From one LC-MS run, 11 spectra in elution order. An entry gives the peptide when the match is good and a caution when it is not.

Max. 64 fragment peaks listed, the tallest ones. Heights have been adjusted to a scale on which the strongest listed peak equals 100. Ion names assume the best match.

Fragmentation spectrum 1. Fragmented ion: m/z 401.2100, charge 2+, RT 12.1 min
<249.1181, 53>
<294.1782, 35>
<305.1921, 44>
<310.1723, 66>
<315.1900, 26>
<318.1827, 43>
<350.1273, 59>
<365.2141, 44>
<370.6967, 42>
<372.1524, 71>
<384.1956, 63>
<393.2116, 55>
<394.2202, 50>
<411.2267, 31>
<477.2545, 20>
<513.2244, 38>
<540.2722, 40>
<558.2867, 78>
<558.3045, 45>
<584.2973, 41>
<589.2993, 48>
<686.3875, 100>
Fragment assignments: none
Interpretation: no peptide assigned

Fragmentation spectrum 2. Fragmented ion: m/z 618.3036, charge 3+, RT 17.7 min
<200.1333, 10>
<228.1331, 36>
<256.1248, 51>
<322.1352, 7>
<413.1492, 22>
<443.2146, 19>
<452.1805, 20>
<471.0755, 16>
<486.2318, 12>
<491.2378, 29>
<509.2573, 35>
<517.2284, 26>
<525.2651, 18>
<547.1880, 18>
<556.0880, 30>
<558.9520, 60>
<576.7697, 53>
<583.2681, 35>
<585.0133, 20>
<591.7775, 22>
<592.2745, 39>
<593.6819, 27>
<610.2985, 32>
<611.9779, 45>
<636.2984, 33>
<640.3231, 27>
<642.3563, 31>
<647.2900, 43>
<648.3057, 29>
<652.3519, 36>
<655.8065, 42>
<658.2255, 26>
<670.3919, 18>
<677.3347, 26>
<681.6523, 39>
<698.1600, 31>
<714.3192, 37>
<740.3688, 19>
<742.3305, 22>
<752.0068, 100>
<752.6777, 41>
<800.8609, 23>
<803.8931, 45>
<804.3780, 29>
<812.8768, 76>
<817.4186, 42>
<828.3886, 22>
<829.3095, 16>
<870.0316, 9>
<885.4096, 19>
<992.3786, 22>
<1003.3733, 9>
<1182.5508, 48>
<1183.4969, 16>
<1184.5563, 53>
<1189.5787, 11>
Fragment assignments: none
Interpretation: no peptide assigned

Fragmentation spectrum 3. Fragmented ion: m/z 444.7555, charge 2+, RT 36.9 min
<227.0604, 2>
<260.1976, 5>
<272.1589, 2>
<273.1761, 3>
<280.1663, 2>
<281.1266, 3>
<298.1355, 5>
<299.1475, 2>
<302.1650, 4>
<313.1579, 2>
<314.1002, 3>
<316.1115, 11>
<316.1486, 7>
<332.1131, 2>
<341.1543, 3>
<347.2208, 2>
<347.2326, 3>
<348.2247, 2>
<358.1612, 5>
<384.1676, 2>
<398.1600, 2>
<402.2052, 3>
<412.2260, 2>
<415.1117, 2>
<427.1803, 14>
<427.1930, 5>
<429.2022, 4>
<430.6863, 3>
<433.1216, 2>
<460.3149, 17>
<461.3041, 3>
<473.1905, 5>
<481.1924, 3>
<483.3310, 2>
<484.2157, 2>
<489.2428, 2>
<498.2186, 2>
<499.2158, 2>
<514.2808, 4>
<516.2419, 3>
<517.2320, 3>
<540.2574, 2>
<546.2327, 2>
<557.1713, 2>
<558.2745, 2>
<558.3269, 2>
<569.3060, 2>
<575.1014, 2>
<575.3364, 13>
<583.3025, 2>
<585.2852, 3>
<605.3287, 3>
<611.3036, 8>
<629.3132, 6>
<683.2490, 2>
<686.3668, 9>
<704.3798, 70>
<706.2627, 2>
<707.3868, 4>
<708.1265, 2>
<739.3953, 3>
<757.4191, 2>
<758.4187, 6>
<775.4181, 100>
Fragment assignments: none
Interpretation: unidentified

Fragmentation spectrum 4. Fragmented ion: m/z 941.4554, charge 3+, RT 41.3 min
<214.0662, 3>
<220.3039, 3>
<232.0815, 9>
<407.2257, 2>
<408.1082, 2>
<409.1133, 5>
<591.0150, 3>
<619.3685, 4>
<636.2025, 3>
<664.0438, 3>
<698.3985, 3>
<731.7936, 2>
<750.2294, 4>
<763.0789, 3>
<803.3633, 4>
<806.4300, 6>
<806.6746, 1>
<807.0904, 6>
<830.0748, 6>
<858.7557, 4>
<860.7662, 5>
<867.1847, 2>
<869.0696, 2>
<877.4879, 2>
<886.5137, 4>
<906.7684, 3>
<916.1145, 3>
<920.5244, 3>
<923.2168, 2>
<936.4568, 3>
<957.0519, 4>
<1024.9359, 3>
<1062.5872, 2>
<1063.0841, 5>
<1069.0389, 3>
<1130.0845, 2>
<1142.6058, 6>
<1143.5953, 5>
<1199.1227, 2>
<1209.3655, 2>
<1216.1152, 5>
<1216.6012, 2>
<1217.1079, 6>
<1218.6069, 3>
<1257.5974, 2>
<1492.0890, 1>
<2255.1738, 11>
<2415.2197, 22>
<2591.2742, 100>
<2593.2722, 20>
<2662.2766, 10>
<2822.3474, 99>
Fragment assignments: none
Interpretation: unassigned

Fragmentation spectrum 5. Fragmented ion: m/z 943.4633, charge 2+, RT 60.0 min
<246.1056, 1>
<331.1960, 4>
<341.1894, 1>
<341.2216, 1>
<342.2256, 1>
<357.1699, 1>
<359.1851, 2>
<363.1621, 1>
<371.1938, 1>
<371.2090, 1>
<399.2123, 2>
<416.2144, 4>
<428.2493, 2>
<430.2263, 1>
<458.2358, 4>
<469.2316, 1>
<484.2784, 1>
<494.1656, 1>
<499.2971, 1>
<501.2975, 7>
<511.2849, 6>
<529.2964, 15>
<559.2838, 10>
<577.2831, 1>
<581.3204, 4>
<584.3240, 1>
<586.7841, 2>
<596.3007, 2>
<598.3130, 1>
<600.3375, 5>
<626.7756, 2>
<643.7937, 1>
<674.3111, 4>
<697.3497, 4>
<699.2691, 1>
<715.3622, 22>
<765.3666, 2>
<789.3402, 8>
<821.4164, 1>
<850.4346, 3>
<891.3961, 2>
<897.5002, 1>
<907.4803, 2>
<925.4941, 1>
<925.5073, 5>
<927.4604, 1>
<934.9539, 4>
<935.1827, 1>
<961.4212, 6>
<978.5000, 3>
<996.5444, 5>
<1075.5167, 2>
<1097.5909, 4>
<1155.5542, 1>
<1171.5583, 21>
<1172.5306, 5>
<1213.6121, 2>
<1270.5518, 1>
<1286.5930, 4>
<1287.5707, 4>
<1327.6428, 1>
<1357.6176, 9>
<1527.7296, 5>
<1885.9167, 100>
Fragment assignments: none
Interpretation: not identified
Part of the spectrum fits: TSGLGIADPIATNDTPEGR (2+), giving 416.2144 [b5], 458.2358 [y4], 529.2964 [b6], 559.2838 [y5], 600.3375 [b7], 674.3111 [y6], 715.3622 [b8], 925.4941 [b10], 1097.5909 [b12]

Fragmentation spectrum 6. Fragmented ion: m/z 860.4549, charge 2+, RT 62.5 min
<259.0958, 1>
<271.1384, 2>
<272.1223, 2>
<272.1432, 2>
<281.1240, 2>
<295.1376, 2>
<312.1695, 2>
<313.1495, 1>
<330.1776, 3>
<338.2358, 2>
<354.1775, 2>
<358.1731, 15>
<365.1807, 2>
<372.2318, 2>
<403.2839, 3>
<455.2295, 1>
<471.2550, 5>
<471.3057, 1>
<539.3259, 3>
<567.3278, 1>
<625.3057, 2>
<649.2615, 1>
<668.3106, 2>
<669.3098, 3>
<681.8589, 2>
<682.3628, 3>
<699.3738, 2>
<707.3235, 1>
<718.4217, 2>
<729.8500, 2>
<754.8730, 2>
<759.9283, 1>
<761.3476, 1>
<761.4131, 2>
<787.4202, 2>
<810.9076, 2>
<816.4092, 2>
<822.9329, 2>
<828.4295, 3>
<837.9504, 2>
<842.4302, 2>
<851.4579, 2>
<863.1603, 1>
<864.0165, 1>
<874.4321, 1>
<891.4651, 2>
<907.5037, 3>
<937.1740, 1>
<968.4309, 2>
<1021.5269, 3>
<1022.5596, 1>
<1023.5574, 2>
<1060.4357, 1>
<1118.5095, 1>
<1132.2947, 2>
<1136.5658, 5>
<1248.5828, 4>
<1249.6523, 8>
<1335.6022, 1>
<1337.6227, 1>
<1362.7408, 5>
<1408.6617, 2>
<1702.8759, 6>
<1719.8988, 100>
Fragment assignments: none
Interpretation: unidentified

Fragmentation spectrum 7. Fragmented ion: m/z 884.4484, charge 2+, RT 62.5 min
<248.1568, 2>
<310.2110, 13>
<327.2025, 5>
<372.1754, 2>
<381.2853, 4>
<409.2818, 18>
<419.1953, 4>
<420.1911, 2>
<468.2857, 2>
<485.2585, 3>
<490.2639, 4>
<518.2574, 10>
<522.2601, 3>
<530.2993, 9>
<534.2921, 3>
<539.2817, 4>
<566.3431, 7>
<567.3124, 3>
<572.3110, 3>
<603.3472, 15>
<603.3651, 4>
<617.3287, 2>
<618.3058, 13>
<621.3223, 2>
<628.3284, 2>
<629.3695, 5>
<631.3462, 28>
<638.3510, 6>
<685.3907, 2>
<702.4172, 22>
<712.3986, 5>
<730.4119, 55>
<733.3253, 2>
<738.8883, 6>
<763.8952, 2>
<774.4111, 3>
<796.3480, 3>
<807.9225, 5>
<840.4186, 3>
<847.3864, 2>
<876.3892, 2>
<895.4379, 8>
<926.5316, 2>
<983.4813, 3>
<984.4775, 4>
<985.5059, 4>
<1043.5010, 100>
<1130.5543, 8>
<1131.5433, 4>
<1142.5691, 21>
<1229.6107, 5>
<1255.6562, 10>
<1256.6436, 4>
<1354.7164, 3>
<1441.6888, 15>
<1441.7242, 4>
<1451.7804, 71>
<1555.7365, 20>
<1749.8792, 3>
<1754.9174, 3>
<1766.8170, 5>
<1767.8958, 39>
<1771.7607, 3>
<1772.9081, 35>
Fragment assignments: none
Interpretation: not identified

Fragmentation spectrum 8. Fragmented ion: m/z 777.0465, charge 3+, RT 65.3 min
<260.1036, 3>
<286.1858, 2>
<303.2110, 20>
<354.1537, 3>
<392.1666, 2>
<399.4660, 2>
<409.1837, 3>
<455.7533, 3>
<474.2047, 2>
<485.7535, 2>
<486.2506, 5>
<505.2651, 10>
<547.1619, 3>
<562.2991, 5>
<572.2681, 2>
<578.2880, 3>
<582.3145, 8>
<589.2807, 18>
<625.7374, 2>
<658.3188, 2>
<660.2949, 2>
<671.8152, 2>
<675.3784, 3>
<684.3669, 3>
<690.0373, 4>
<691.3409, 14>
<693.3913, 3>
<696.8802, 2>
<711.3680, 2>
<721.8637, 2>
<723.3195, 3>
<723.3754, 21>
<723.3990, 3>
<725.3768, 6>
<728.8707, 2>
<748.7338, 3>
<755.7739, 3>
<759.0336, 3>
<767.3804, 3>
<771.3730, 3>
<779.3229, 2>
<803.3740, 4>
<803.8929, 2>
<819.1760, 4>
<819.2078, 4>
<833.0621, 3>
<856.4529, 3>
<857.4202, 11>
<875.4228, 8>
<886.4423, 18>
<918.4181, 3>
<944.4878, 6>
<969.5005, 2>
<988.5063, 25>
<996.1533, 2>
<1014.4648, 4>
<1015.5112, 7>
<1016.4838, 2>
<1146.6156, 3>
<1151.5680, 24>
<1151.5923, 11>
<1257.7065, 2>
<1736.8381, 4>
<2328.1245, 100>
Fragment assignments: none
Interpretation: unknown
Part of the spectrum fits: RIEYEPSIYYQYFASDKR (3+), giving 562.2991 [b4], 691.3409 [b5], 723.3754 [y6], 875.4228 [b7], 886.4423 [y7], 988.5063 [b8], 1151.5680 [b9]

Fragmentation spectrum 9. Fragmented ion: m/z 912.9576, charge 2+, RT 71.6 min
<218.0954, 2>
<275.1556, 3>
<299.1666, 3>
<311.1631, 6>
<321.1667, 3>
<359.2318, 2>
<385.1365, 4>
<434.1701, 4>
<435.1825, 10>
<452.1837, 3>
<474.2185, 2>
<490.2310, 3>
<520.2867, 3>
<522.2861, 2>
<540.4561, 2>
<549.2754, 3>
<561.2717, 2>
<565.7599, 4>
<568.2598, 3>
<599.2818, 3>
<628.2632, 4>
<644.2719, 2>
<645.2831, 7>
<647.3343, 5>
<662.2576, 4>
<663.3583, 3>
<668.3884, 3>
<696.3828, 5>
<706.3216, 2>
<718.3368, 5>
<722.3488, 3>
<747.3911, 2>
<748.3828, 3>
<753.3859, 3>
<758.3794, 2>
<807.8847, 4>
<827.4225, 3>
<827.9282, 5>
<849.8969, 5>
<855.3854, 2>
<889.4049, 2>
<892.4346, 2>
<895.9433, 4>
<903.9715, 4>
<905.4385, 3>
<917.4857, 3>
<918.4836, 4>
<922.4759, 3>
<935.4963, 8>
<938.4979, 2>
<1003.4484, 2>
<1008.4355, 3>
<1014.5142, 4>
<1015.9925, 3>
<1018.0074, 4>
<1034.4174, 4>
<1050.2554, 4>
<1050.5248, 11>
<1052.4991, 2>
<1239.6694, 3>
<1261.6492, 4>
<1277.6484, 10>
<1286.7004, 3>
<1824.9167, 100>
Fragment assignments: none
Interpretation: unknown

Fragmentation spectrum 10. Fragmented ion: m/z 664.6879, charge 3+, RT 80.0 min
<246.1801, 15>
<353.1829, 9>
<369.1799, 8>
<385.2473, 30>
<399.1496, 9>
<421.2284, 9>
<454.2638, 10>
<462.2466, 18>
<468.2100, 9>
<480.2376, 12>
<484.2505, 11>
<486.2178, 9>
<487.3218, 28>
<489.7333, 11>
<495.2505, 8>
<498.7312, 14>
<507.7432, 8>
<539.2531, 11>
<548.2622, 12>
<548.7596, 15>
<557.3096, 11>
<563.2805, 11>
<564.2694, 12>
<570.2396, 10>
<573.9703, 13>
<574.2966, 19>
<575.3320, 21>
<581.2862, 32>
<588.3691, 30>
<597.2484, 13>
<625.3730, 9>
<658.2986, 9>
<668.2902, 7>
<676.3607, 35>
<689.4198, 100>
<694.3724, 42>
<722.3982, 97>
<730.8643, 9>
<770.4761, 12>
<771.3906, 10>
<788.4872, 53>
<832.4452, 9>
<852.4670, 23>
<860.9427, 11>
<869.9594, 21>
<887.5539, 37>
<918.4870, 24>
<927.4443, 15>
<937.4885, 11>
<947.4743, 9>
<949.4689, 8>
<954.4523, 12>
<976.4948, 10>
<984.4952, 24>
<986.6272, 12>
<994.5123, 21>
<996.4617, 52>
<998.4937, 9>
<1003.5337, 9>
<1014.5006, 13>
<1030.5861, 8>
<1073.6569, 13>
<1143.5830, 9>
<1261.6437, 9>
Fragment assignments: none
Interpretation: unidentified
Part of the spectrum fits: GVPPPTTSLFGSQFLTWR (3+), giving 462.2466 [y3], 575.3320 [y4], 722.3982 [y5], 937.4885 [y7], 994.5123 [y8]

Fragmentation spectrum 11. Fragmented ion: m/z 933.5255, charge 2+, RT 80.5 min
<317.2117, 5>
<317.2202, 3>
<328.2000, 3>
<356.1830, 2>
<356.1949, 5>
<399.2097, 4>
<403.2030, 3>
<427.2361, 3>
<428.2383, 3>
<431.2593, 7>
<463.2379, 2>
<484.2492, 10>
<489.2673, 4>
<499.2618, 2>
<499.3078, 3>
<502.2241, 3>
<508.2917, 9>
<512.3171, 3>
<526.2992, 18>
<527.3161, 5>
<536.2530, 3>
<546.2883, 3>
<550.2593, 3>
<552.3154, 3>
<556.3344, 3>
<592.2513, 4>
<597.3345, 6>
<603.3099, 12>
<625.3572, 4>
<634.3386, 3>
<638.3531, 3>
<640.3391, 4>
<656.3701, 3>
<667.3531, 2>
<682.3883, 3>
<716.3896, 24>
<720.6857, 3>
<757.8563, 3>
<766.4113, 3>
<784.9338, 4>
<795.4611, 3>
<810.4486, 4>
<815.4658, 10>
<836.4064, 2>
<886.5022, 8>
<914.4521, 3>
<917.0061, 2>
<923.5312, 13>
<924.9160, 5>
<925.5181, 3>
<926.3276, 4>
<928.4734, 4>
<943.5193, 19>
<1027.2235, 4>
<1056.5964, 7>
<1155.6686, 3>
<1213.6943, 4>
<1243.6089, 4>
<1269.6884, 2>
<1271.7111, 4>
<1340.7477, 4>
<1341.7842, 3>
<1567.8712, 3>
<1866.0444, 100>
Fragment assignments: none
Interpretation: unknown
Part of the spectrum fits: GAGIGAVAGGVIGAVLGNNLGK (2+), giving 317.2202 [y3], 356.1949 [b5], 431.2593 [y4], 526.2992 [b7], 597.3345 [b8], 810.4486 [b11], 923.5312 [b12]

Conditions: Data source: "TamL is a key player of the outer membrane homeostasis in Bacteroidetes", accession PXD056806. Species: Flavobacterium johnsoniae. Sample conditions: medium: CYE medium. The proteins were cleaved with trypsin. Tandem mass spectra were obtained on timsTOF Pro.